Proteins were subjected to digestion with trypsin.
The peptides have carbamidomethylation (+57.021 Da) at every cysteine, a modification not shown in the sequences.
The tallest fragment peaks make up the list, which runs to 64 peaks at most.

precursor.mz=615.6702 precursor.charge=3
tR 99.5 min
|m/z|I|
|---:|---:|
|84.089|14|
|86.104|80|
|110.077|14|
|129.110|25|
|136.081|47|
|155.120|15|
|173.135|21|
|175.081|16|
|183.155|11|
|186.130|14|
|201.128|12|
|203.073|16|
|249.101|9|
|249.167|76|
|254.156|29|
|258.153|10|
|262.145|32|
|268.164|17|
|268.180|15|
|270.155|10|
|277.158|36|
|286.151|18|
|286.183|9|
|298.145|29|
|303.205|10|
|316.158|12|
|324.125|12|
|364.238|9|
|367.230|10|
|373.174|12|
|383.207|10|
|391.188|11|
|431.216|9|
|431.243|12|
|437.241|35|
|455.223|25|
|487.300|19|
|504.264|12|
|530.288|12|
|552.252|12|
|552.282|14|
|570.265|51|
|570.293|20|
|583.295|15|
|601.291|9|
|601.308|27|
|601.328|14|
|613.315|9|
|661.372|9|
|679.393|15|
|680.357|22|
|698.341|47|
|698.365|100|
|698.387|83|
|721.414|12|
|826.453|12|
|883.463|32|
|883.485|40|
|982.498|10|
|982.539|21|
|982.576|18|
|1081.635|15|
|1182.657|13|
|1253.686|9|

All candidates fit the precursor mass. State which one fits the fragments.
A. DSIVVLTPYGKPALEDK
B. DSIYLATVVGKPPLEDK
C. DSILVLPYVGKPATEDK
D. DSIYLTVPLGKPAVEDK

Answer: B

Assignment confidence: near certain
Fragment assignments: {"y(2)+": 262.145, "y(3)+": 391.188, "y(4)+": 504.264, "y(5)+": 601.328, "y(6)+": 698.365, "y(7)+": 826.453, "y(8)+": 883.485, "y(9)+": 982.539, "y(10)+": 1081.635, "y(11)+": 1182.657, "y(12)+": 1253.686, "b(2)+": 203.073, "b(3)+": 316.158, "y(3)-H2O+": 373.174, "y(5)-H2O+": 583.295, "y(6)-H2O+": 680.357, "b(3)-H2O+": 298.145, "internal PPLE": 437.241}